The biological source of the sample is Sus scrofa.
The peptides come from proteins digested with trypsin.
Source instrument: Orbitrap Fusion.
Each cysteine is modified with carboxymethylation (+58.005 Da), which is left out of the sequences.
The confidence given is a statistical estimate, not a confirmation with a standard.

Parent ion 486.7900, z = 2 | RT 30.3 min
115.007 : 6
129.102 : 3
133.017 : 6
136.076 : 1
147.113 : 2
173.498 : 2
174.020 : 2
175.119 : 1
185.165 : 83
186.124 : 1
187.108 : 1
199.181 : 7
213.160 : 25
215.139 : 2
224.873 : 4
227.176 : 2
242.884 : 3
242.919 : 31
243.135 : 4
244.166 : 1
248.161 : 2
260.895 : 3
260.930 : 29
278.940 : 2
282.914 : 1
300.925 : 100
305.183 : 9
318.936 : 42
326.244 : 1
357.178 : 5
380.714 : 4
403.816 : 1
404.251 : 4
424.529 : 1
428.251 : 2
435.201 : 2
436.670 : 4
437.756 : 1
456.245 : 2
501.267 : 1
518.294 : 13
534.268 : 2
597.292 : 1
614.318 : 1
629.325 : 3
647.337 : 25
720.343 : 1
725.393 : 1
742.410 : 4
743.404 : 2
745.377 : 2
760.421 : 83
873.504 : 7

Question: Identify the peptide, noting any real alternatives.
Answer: VIIENVGTK, 99%

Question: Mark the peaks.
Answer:
y1-H2O	129.102
y1	147.113
a2	185.165
II-CO internal	199.181
b2	213.160
IE-CO internal	215.139
II internal	227.176
IE internal	243.135
y2	248.161
y3	305.183
b3	326.244
IEN internal	357.178
y7^2	380.714
y4	404.251
y8-H2O^2	428.251
IENV internal	456.245
y5-NH3	501.267
y5	518.294
y6-H2O	629.325
y6	647.337
y7-H2O	742.410
y7	760.421
y8	873.504

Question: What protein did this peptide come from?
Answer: Titin (A0A480SN35), residues 9925 to 9933 (not unique: other genes encoding it, 19).

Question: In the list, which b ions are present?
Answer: b2 and b3.

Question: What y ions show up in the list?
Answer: y1, y2, y3, y4, y5, y6, y7 and y8.

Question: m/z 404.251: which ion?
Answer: That peak, m/z 404.251, is y4: the last 4 residues (VGTK), charge 1+.